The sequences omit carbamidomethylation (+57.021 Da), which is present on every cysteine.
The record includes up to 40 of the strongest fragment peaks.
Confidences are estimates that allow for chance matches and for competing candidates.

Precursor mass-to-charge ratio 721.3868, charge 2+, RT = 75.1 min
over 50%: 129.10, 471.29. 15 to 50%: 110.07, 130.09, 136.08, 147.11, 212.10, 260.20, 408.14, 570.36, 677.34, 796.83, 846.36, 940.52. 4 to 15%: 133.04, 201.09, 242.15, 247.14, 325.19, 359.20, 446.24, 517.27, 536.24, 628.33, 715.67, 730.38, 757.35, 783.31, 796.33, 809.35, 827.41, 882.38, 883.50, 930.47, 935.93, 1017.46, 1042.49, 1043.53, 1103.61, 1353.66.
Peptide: VDLAEK[Propionyl]NVASPSR (prob. 0.40)
Ion assignments: 359.20 y_3, 446.24 y_4, 517.27 y_5, 730.38 y_7

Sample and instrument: The study covers Escherichia coli and Homo sapiens. Conditions of this sample: strain: A549; material: cells; treatment: no fixation; dose: 1 mM labeling reagent; time: 30 min labeling; medium: Ham's F-12K with 10% FBS. Cleavage enzyme: trypsin. The instrument in this experiment was Orbitrap Eclipse; ions were fragmented by HCD.